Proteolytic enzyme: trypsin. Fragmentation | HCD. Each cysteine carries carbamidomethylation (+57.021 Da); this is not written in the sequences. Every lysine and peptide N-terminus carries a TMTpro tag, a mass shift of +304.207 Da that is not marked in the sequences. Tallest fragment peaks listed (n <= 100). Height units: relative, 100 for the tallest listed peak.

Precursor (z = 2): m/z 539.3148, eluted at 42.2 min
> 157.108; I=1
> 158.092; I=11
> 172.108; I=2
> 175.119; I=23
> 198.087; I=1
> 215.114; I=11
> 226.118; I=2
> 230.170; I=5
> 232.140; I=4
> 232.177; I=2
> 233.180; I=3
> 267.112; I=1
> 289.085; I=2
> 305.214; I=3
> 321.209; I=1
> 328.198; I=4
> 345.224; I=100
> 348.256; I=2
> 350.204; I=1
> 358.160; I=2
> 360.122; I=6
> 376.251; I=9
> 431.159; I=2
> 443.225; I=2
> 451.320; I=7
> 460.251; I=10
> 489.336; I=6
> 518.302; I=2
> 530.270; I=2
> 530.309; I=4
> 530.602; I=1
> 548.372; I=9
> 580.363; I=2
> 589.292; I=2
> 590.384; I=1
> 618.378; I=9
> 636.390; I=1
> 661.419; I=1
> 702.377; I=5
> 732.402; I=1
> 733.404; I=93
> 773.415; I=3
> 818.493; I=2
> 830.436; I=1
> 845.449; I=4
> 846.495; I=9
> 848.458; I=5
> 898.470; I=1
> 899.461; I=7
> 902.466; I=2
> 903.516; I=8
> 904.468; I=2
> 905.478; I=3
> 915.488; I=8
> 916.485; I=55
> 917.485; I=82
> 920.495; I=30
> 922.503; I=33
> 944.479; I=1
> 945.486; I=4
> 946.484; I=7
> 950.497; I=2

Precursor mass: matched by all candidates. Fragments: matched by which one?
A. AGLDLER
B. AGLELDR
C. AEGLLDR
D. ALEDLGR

D; ALEDLGR. Matched b and y fragment ions: 4 for A, 4 for B, 4 for C and 12 for D.

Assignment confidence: high, 99%
Annotated peaks:
* 157.108 = y1-H2O
* 158.092 = y1-NH3
* 175.119 = y1
* 215.114 = y2-NH3
* 232.140 = y2
* 305.214 = whole tag
* 328.198 = y3-NH3
* 345.224 = y3
* 348.256 = a1
* 358.160 = int. LED
* 376.251 = b1
* 443.225 = y4-NH3
* 460.251 = y4
* 489.336 = b2
* 530.309 = prec-H2O^2
* 589.292 = y5
* 590.384 = a3
* 618.378 = b3
* 702.377 = y6
* 733.404 = b4
* 818.493 = a5
* 846.495 = b5
* 903.516 = b6